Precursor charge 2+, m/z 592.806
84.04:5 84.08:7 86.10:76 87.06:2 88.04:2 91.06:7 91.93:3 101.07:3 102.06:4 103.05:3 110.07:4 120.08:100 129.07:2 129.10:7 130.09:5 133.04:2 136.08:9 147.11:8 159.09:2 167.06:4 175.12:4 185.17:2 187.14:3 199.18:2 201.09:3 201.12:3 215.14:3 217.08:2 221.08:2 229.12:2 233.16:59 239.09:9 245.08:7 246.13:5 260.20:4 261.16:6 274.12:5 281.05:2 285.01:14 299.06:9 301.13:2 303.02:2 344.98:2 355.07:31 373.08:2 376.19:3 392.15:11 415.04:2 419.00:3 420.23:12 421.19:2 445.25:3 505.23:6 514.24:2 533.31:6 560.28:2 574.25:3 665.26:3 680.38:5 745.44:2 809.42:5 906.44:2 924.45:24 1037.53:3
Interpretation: FIDEFLC[Carbamidomethyl]IK (confidence 99%)
PTMs: carbamidomethylation on C7
Calculated monoisotopic mass: 1183.5947 Da
Bonds covered: 8 of 8
Matched peaks:
84.04 5 E-H2O immonium
84.08 7 K-NH3 immonium
86.10 76 L/I immonium
87.06 2 ?
88.04 2 D immonium
91.06 7 ?
91.93 3 ?
101.07 3 ?
102.06 4 E immonium
103.05 3 ?
110.07 4 ?
120.08 100 F immonium
129.07 2 ?
129.10 7 y1-H2O
130.09 5 y1-NH3
133.04 2 C(cam) immonium
136.08 9 ?
147.11 8 y1
159.09 2 ?
167.06 4 ?
175.12 4 ?
185.17 2 ?
187.14 3 ?
199.18 2 ?
201.09 3 ?
201.12 3 int(ID-CO)
215.14 3 ?
217.08 2 int(DE-CO)
221.08 2 ?
229.12 2 int(ID)
233.16 59 a2
239.09 9 ?
245.08 7 int(DE)
246.13 5 int(LC[Carbamidomethyl]-CO)
260.20 4 y2
261.16 6 b2
274.12 5 int(LC[Carbamidomethyl])
281.05 2 ?
285.01 14 ?
299.06 9 ?
301.13 2 ?
303.02 2 ?
344.98 2 ?
355.07 31 ?
373.08 2 ?
376.19 3 b3
392.15 11 int(DEF)
415.04 2 ?
419.00 3 ?
420.23 12 y3
421.19 2 int(FLC[Carbamidomethyl])
445.25 3 ?
505.23 6 b4
514.24 2 ?
533.31 6 y4
560.28 2 ?
574.25 3 ?
665.26 3 ?
680.38 5 y5
745.44 2 ?
809.42 5 y6
906.44 2 y7-H2O
924.45 24 y7
1037.53 3 y8

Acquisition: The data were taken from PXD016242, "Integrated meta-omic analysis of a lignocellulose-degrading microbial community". Experimental condition: organism: SEM1b microbial consortium (Ruminiclostridium thermocellum, Coprothermobacter proteolyticus, Methanothermobacter thermautotrophicus and others); material: cells from culture; medium: spruce cellulose medium; time: 13 h. Digestion was done with trypsin. The measurements used Q Exactive as the mass spectrometer and HCD for fragmentation.